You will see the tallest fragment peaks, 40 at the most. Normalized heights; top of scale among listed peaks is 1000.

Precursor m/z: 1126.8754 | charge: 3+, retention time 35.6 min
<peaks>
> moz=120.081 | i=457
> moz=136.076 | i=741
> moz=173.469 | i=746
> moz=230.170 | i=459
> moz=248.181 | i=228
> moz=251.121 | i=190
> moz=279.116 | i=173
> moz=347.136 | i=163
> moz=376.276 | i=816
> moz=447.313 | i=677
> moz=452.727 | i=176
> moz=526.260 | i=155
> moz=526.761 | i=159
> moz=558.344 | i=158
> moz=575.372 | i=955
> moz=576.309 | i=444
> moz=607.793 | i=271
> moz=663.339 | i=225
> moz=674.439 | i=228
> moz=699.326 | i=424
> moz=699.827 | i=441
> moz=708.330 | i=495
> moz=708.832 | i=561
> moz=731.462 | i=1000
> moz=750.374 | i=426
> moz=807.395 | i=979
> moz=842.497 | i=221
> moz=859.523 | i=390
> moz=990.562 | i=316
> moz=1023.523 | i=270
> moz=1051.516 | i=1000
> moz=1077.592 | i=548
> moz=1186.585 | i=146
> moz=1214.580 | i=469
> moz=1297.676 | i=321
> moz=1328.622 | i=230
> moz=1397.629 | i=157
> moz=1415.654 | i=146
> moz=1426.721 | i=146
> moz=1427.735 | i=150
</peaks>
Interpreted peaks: {"y_1": 376.276, "y_2": 447.313, "y_3": 575.372, "y_4": 674.439, "y_5": 731.462, "y_6": 859.523, "y_7": 990.562, "y_8": 1077.592, "y_10": 1297.676, "y_11": 1426.721, "y_3-NH3": 558.344, "y_6-NH3": 842.497, "internal FM-CO": 251.121, "internal FM": 279.116, "internal SMQ": 347.136, "imm. F": 120.081, "imm. Y": 136.076, "whole tag": 230.170, "y_11 M+1": 1427.735}
Call: (+229.16)-AGTN(+0.98)SSGPFYN(+0.98)SLFMFEGYSMQGVQAK(+229.16)
Certainty: less likely
Competing matches: (+229.16)-AGTNSSGPFYN(+0.98)SLFMFEGYSMQGVQAK(+229.16) selected as M+1 (less likely); (+229.16)-AGTN(+0.98)SSGPFYNSLFMFEGYSMQGVQAK(+229.16) selected as M+1 (less likely)
A deamidated peptide is hard to tell from a heavier isotope of the unmodified one.
Precursor neutral mass: 3377.604 Da

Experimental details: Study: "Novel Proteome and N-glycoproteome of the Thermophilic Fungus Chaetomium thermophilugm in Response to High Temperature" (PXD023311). The biological material was derived from Thermochaetoides thermophila. Enzyme used for proteolysis: trypsin. The peptide ions were fragmented by HCD; the mass spectrometer was Q Exactive Plus.